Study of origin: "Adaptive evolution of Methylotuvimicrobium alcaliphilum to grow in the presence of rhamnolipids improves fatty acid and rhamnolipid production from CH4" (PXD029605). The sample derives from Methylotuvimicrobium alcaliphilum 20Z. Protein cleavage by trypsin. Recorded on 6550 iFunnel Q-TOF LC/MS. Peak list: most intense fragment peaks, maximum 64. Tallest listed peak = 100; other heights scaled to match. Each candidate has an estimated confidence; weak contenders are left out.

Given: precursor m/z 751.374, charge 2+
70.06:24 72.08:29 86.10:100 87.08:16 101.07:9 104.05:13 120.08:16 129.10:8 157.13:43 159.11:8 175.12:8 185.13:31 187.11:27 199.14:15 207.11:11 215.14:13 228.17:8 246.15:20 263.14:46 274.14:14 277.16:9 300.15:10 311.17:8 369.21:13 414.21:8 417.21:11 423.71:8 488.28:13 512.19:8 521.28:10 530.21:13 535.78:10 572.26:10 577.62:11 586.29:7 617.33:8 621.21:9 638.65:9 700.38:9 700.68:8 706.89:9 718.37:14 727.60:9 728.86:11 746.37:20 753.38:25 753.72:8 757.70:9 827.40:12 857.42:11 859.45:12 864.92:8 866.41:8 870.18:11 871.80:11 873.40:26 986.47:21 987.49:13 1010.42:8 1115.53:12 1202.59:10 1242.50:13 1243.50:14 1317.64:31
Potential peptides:
- AIDDDLLEEIEAR, 99%
Mods: none
Molecular formula: C63H104N16O26
Calculated monoisotopic mass: 1500.7308 Da
Share of listed intensity explained: 35%
Bond coverage: 9 of 12
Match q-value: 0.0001
Source protein: Signal recognition particle receptor FtsY (ftsY, G4SUT1)
Position in protein: 390-402
Species: Methylotuvimicrobium alcaliphilum
Order taken from the database: A1-I2, I10-E11
Interpreted peaks: 86.10 is Imm-L/I, 157.13 is a2, 175.12 is y1, 185.13 is b2, 246.15 is y2, 300.15 is b3, 488.28 is y4, 512.19 is b5-H2O, 530.21 is b5, 535.78 is y9-NH3^2+, 617.33 is y5, 746.37 is y6, 859.45 is y7, 1202.59 is y10, 1317.64 is y11